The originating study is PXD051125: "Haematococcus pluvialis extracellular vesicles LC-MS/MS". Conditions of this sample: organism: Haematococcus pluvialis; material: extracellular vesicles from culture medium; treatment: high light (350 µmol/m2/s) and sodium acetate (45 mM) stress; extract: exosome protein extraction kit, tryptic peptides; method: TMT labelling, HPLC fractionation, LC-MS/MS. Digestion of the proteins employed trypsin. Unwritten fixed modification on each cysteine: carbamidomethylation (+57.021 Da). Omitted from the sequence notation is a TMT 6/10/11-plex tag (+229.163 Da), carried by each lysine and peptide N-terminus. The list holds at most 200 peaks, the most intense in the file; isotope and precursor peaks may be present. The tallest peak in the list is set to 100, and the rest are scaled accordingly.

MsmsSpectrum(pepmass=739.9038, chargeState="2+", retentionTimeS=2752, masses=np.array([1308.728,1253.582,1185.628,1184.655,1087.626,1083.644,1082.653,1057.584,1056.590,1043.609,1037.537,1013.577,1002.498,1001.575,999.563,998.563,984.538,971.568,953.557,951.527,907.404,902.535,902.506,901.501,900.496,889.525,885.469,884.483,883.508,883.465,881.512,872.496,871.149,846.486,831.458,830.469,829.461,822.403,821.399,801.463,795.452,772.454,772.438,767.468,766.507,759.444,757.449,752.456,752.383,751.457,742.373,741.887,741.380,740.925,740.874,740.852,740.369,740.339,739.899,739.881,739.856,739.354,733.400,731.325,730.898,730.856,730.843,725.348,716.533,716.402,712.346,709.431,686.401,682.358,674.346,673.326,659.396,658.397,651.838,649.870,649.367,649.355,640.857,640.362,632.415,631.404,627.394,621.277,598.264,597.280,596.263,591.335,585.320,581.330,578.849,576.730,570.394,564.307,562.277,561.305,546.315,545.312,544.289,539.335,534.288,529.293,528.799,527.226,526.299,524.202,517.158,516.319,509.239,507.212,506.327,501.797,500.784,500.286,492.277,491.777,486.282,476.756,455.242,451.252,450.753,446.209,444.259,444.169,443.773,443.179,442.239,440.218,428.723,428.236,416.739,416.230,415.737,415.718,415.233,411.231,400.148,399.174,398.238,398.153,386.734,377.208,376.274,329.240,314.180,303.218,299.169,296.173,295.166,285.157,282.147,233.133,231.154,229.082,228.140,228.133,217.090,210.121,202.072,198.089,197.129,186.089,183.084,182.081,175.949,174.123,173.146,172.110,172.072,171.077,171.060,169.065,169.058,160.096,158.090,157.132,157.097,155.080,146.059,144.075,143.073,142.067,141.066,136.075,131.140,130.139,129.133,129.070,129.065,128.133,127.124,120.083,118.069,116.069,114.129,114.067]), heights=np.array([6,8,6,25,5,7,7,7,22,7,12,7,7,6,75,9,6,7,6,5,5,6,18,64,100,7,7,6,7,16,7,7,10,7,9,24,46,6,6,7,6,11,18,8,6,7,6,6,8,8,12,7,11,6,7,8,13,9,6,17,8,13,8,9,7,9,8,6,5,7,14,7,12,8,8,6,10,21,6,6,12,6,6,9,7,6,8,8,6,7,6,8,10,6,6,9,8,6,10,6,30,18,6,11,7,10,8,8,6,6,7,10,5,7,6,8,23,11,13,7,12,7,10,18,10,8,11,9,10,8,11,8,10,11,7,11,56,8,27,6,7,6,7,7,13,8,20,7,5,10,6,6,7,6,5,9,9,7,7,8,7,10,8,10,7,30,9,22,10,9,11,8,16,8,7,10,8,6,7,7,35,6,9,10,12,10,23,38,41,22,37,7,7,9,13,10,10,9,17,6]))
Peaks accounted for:
b(7)	900.496
b(8)	999.563
b(7) isotope	901.501
b(6)	829.461
reporter	131.140
Y immonium	136.075
reporter	129.133
b(10)	1184.655
b(6) isotope	830.469
reporter	130.139
b(9)	1056.590
y(1)	182.081
b(4)	658.397
b(7) 2nd isotope	902.506
b(5)	772.438
b(3)	545.312
b(7)-NH3	883.465
reporter	127.124
b(4) isotope	659.396
reporter	128.133
internal GAV	228.133
precursor-H2O^2+	730.898
a(8)	971.568
internal VGQL	398.238
a(6)	801.463
y(2)	295.166
b(9) isotope	1057.584
internal LNG	285.157
internal GQL	299.169
Assignment: DVTLNGAVGQLY
Assignment confidence: near certain
Molecular formula: C63[13C]4H108N15[15N]O21; Precursor error: -3.3 ppm; Intensity explained: 31%; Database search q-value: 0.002; Precursor neutral mass: 1477.793 Da; Specificity: one end was not made by the enzyme; Order not shown by the fragments: D1-T3